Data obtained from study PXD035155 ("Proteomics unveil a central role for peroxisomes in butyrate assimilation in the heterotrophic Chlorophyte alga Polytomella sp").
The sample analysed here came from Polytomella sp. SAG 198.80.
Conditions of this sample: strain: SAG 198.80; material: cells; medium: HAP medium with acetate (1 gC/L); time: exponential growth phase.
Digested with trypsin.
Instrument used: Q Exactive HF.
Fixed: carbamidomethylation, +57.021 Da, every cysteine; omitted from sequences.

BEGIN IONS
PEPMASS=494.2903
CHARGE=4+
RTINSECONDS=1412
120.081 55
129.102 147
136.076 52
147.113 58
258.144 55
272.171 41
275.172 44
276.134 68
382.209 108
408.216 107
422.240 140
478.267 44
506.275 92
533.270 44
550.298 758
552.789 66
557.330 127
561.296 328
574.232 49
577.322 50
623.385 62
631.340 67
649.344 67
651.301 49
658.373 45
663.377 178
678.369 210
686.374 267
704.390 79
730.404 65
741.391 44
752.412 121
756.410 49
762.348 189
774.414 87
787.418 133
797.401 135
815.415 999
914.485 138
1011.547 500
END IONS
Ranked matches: {"LKPGINLVQPVHTTDLTK": 0.90}
Chemical formula: C89H152N24O26
Calculated mass: 1973.1310 Da
Intensity explained: 50%
Bonds covered: 7 of 17
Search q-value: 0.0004
Protein match: Uncharacterized protein (PPAR00522_LOCUS21968, A0A7S0VWS2)
Order not fixed by the main ion series: L1-N6, L7-Q9, T14-T17
Identified fragments: y1 = 147.11; y5 = 577.32; y6 = 678.37; y7 = 815.42; y7(2+) = 408.22; y8 = 914.49; y9 = 1011.55; y9(2+) = 506.28; b6 = 623.39; y1-18 = 129.10; y7-18 = 797.40; y10-18(2+) = 561.30; PGIN internal = 382.21
Probable co-eluting peptide: KLLTDDEIGAFQK (3+, m/z 493.27): y2 = 275.17; y3 = 422.24; y5 = 550.30; y6 = 663.38; b6 = 686.37